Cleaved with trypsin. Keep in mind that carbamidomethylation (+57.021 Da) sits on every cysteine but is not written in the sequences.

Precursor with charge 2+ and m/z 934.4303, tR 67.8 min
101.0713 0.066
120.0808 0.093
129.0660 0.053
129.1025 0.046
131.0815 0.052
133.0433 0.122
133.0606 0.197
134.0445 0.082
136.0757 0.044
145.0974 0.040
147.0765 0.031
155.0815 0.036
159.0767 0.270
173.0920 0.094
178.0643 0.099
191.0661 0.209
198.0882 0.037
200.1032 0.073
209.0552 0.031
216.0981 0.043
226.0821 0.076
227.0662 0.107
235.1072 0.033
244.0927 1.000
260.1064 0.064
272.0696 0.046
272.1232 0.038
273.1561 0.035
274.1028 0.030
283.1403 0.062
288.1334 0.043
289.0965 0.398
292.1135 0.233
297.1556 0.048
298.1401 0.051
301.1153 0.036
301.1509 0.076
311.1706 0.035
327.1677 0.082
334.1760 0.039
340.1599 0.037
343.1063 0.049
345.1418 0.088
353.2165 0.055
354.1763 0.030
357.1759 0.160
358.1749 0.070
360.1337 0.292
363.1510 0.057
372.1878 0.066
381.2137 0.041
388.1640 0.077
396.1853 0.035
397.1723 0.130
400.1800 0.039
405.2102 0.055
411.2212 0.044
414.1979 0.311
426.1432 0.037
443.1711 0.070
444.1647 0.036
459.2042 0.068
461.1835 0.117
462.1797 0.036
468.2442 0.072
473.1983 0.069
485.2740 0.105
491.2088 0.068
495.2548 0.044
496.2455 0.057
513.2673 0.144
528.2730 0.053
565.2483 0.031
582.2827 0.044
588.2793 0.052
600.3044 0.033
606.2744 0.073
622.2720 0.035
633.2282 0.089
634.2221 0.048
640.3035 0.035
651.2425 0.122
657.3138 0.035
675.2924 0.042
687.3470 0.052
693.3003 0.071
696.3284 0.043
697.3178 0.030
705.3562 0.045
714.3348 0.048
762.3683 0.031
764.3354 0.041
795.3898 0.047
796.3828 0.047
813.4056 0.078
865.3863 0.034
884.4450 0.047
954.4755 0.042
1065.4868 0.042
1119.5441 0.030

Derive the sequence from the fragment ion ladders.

Taking the precursor at m/z 934.4303 with its charge of 2+, we get a neutral mass of 1866.846 Da.

y ladder as read from the C-terminus, with water plus a proton (19.018) as the base:
y1 134.0445: +115.0267 = D
y2 191.0661: +57.0216 = G
y3 292.1135: +101.0474 = T
y4 363.1510: +71.0375 = A
y5 491.2088: +128.0578 = Q
y6 651.2425: +160.0337 = C(+57.02)
Spacing between the final y ion and MH+: 1216.61 = a stretch that the mass alone does not identify

b series read N-terminus first; origin at a proton (1.007):
b2 244.0927: +243.0854 = tentatively D + Q, or E + N, or G + W, order unknown
b3 357.1759: +113.0832 = L/I
b4 414.1979: +57.0220 = G
b5 513.2673: +99.0694 = V
b7 657.3138: +144.0465 = tentatively G + S, order unknown
b8 714.3348: +57.0210 = G
b9 813.4056: +99.0708 = V
b10 884.4450: +71.0394 = A

Given the precursor mass, the b ion at 884.4450 and the y ion at 651.2425 break bonds that are 333.17 apart: a stretch that the mass alone does not identify

These singly charged ions give only part of the sequence: {243.0854}LGV{144.0465}GVA{333.17}CQATGD. Mass does not tell L from I, so L stands for either.

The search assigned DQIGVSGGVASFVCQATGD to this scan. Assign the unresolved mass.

243.0854 = DQ (calculated 243.086)
144.0465 = SG (calculated 144.053)
333.17 = SFV (calculated 333.169)
Its calculated mass is 1866.842 Da, and the precursor gives 1866.846.

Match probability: 99%
Ion assignments:
101.0713 immonium Q
120.0808 immonium F
131.0815 AS-CO internal
133.0433 immonium C(cam)
134.0445 y1
145.0974 AT-CO internal
155.0815 AT-H2O internal
159.0767 AS internal
173.0920 AT internal
191.0661 y2
200.1032 QA internal
216.0981 a2
226.0821 b2-H2O
227.0662 b2-NH3
235.1072 SF internal
244.0927 b2
260.1064 VC internal
274.1028 y3-H2O
283.1403 QAT-H2O internal
289.0965 CQ internal
292.1135 y3
301.1509 QAT internal
334.1760 SFV internal
345.1418 y4-H2O
357.1759 b3
360.1337 CQA internal
363.1510 y4
388.1640 VCQ internal
396.1853 b4-H2O
397.1723 b4-NH3
405.2102 VASF internal
414.1979 b4
459.2042 VCQA internal
461.1835 CQAT internal
473.1983 y5-H2O
485.2740 a5
491.2088 y5
495.2548 b5-H2O
513.2673 b5
582.2827 b6-H2O
633.2282 y6-H2O
651.2425 y6
657.3138 b7
696.3284 b8-H2O
697.3178 b8-NH3
714.3348 b8
796.3828 b9-NH3
813.4056 b9
884.4450 b10